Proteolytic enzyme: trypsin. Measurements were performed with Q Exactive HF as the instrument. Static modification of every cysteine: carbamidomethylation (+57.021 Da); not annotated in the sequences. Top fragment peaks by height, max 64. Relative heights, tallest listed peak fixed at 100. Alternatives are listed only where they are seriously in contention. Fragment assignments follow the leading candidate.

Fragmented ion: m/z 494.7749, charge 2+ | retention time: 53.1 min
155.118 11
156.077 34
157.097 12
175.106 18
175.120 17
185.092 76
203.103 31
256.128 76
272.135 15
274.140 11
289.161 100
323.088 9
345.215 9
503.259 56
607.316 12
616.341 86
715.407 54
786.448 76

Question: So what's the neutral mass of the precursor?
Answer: M = (m/z − 1.00728) × 2 = 987.535 Da.

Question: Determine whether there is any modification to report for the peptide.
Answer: None.

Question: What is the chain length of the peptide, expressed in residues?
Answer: Residue count: 9.

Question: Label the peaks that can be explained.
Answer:
- 175.120: y1 +R
- 289.161: y2 +N
- 503.259: y4 +VD
- 616.341: y5 +L
- 715.407: y6 +V
- 786.448: y7 +A
- 203.103: b2 +TT
- 274.140: b3 +A
- 272.135: y2-NH3
- 185.092: b2-H2O
- 256.128: b3-H2O
- 175.106: a2

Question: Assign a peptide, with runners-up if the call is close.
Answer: TTAVLVDNR (very high, 99%)

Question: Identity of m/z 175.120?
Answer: The ion y1 accounts for m/z 175.120: the last residue (R), charge 1+.

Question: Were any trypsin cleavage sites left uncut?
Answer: None present.